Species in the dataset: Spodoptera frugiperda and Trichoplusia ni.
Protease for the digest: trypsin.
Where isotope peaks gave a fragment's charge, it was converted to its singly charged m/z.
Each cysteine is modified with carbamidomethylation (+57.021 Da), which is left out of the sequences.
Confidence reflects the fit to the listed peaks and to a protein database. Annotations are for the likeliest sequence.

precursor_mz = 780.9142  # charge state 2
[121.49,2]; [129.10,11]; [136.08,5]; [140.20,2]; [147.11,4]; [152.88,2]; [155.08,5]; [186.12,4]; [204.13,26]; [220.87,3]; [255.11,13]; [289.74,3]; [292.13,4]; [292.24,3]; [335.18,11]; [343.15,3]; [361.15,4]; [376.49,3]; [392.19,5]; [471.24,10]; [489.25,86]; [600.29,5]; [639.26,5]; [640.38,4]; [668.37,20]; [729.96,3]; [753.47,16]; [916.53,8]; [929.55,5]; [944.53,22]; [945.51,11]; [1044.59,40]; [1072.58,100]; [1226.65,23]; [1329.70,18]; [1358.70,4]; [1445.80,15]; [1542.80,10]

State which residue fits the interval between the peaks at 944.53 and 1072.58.
The spacing comes out at 128.05. That corresponds to glutamine (Q), residue mass 128.06.

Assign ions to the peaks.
{"147.11": "y1 +K", "204.13": "y2 +G", "335.18": "y3 +M", "392.19": "y4 +G", "489.25": "y5 +P", "1445.80": "y13", "668.37": "b6", "944.53": "b8 +IY", "1072.58": "b9 +Q", "1226.65": "b11 +PG", "129.10": "y1-H2O", "186.12": "y2-H2O", "600.29": "y6-NH3", "255.11": "b2-NH3", "640.38": "a6", "916.53": "a8", "155.08": "int PG", "292.13": "int YQ", "136.08": "imm. Y"}

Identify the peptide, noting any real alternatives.
- DRPSLVIYQPGMGK 0.99